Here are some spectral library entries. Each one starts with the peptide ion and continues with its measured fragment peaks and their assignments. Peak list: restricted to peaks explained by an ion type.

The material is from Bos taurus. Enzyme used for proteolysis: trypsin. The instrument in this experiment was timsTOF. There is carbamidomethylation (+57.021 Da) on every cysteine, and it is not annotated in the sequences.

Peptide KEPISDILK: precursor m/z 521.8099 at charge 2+
211.141	27	internal-PI
342.202	26	internal-DIL
373.278	44	y3
413.201	214	internal-PISD
488.303	50	y4
526.283	254	internal-PISDI
575.337	281	y5
653.312	35	b6-NH3
670.341	32	b6
688.417	95	y6
755.423	32	a7
765.408	45	b7-H2O
783.428	65	b7
785.474	999	y7
896.503	86	b8
914.514	232	y8
Posterior probability: 0.99

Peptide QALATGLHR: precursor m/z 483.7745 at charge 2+
296.156	102	b3-NH3
313.191	74	b3
425.265	156	y3
474.777	350	p-H2O++
524.279	325	b6-H2O
583.328	310	y5
636.353	138	y6-H2O
654.365	999	y6
767.450	387	y7
838.498	258	y8
Posterior probability: 0.99

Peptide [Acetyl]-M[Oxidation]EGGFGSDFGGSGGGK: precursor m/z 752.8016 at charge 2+
318.179	102	y4
376.116	445	b3
415.124	132	b4-H2O
433.137	488	b4
462.229	186	y6
519.253	258	y7
637.228	69	b6
658.276	124	y15++
666.317	571	y8
743.789	49	p-H2O++
781.343	480	y9
868.376	317	y10
907.393	125	y11-H2O
925.395	999	y11
1072.461	714	y12
1129.487	314	y13
1186.512	297	y14
1315.552	285	y15
Posterior probability: 0.99

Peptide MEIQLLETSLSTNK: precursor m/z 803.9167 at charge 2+
261.090	94	b2
371.191	48	internal-EIQ
374.171	121	b3
449.231	174	y4
502.228	295	b4
562.318	49	y5
587.318	122	a5
598.295	47	b5-NH3
615.314	285	b5
617.343	61	y11++
649.340	119	y6
673.882	180	y12++
729.399	82	y13-H2O++
732.375	76	y7-H2O
750.395	200	y7
862.422	59	y8-NH3
879.438	610	y8
992.521	999	y9
1105.603	442	y10
1216.651	171	y11-NH3
1233.669	190	y11
1346.753	135	y12
Posterior probability: 0.99

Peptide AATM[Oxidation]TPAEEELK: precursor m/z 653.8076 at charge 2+
373.154	74	b4-H2O
389.238	56	y3
428.211	79	b5-CH4SO
450.210	68	y8-NH3++
523.245	137	y9-H2O++
573.765	190	y10-H2O++
582.769	89	y10++
718.353	95	y6
815.408	999	y7
898.444	194	y8-H2O
916.453	199	y8
1063.493	78	y9
Posterior probability: 0.99

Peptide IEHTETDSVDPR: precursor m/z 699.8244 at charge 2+
272.170	357	y2
380.190	110	b3
481.233	79	b4
573.297	55	y5
643.273	58	y11++
711.334	27	b6
789.364	160	y7
826.364	26	b7
918.405	134	y8
994.443	26	b9-H2O
1019.453	96	y9
1109.464	43	b10-H2O
1127.480	497	b10
1156.515	345	y10
1398.637	999	p
Posterior probability: 0.99